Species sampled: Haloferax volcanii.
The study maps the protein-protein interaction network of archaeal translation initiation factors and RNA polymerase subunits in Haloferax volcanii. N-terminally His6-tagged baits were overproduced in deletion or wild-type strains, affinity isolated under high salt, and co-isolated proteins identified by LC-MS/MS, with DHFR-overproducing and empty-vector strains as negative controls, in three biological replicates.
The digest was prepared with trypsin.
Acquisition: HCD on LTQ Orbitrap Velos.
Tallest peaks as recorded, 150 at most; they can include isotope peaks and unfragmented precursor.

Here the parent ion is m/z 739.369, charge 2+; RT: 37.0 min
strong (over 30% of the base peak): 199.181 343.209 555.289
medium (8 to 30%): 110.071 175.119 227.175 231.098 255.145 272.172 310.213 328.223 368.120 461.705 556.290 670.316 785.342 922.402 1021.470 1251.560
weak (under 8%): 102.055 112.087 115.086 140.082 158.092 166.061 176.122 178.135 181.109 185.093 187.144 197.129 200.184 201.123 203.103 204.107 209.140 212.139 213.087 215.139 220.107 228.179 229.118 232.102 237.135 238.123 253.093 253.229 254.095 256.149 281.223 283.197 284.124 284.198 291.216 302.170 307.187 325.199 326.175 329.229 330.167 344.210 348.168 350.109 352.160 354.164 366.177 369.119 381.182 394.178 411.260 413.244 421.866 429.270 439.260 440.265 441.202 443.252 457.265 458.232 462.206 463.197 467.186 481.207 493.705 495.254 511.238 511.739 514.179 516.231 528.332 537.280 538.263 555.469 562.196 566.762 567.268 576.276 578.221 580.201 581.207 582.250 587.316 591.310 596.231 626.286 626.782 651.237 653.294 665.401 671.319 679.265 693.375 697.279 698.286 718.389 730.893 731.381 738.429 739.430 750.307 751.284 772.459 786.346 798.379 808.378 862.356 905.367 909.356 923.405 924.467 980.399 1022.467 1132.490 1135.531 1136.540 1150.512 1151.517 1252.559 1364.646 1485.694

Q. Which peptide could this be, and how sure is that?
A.
1) LITEVHDDPDAPR [very strong]

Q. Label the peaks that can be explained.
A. 175.119: y1, 272.172: y2, 343.209: y3, 458.232: y4, 555.289: y5, 670.316: y6, 785.342: y7, 922.402: y8, 461.705: y8^2+, 1021.470: y9, 511.238: y9^2+, 1150.512: y10, 1251.560: y11, 626.286: y11^2+, 1364.646: y12, 227.175: b2, 328.223: b3, 457.265: b4, 1135.531: b10, 158.092: y1-NH3, 255.145: y2-NH3, 325.199: y3-H2O, 537.280: y5-H2O, 538.263: y5-NH3, 653.294: y6-NH3, 905.367: y8-NH3, 310.213: b3-H2O, 439.260: b4-H2O, 199.181: a2, 429.270: a4, 185.093: int DP-CO, 187.144: int IT-CO, 197.129: int IT-H2O, 201.123: int EV-CO, 203.103: int TE-CO, 209.140: int VH-CO, 213.087: int DP, 215.139: int IT, 229.118: int EV, 231.098: int TE, 237.135: int VH, 253.093: int HD, 284.124: int PDA, 330.167: int TEV, 348.168: int EVH-H2O, 352.160: int VHD, 366.177: int EVH, 368.120: int HDD, 443.252: int ITEV, 467.186: int VHDD, 481.207: int EVHD, 102.055: E immonium, 110.071: H immonium, 112.087: R-NH3 immonium, 176.122: y1 isotope, 200.184: a2 isotope, 204.107: int TE-CO isotope, 228.179: b2 isotope, 232.102: int TE isotope, 254.095: int HD isotope, 256.149: y2-NH3 isotope, 329.229: b3 isotope, 344.210: y3 isotope, 440.265: b4-H2O isotope, 462.206: y8^2+ isotope, 511.739: y9^2+ isotope, 556.290: y5 isotope, 671.319: y6 isotope, 786.346: y7 isotope, 923.405: y8 isotope, 1022.467: y9 isotope, 1136.540: b10 isotope, 1151.517: y10 isotope, 1252.559: y11 isotope